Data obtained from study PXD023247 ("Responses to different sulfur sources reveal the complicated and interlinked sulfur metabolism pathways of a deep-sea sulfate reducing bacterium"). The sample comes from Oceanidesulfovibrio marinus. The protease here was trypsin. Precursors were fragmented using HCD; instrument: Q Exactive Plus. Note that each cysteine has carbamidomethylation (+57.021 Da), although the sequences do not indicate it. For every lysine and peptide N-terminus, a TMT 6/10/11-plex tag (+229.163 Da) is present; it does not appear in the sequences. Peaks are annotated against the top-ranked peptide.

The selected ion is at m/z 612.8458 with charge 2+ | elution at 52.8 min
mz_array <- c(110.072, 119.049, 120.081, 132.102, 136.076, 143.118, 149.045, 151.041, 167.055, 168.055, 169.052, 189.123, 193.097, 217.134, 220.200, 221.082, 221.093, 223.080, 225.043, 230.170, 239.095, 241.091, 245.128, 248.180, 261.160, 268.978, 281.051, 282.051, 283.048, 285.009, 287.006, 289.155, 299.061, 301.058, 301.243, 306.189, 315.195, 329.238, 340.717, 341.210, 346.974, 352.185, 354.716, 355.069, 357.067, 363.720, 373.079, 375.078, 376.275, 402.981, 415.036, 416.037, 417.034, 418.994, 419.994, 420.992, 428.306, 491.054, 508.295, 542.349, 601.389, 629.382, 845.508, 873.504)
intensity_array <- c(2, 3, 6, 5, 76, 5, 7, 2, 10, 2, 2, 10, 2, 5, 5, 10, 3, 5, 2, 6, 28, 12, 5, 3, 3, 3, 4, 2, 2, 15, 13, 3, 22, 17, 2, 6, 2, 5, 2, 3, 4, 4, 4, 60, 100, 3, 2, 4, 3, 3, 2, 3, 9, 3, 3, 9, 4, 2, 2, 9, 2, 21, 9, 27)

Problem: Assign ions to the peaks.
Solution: imm Y (136.08) | b6 (873.50) | b4 (629.38) | y2 (189.12) | b3 (542.35) | a6 (845.51) | imm F (120.08) | tag ion (230.17) | b1 (329.24) | y1 (132.10) | b2 (428.31) | y3 (352.19) | a4 (601.39) | a1 (301.24)

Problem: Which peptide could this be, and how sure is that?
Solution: VVNSPFYGL
Confidence in the match: secure